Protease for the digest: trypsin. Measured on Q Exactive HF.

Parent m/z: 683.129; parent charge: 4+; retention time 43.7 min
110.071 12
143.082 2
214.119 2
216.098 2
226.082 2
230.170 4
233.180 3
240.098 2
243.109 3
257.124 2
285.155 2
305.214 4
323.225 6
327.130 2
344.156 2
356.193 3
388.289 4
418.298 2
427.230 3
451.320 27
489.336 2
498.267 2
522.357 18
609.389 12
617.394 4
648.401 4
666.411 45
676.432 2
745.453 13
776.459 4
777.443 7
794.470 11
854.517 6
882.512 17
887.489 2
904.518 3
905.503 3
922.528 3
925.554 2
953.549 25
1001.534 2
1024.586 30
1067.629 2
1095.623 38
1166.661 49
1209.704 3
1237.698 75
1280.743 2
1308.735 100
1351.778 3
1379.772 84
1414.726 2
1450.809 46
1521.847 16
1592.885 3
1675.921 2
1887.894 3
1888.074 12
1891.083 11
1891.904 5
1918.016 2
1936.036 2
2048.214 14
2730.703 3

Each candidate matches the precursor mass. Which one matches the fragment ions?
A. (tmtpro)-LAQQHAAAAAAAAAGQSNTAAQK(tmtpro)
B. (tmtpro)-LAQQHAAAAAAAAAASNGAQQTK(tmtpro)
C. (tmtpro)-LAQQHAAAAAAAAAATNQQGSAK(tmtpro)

(C)
For the b and y ions, the match counts are 15 for A, 16 for B and 22 for C.

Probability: 99%
Annotation: 1308.735 [b11]; 1379.772 [b12]; 1237.698 [b10]; 1166.661 [b9]; 1450.809 [b13]; 666.411 [y4]; 1095.623 [b8]; 1024.586 [b7]; 451.320 [y1]; 953.549 [b6]; 522.357 [y2]; 882.512 [b5]; 1521.847 [b14]; 745.453 [b4]; 609.389 [y3]; 110.071 [imm(H)]; 794.470 [y5]; 777.443 [y5-NH3]; 854.517 [a5]; 305.214 [tag ion]; 617.394 [b3]; 776.459 [y5-H2O]; 648.401 [y4-H2O]; 243.109 [internal NQ]; 1592.885 [b15]; 1351.778 [a12]; 905.503 [y6-NH3]; 904.518 [y6-H2O]; 922.528 [y6]; 1209.704 [a10]; 216.098 [internal TN]; 1280.743 [a11]; 1936.036 [b18]; 143.082 [internal AA]; 1067.629 [a8]; 925.554 [a6]; 214.119 [internal AAA]; 285.155 [internal AAAA]; 418.298 [b1]; 1918.016 [b18-H2O]; 344.156 [internal TNQ]; 1675.921 [b16-H2O]; 489.336 [b2]; 257.124 [internal QQ]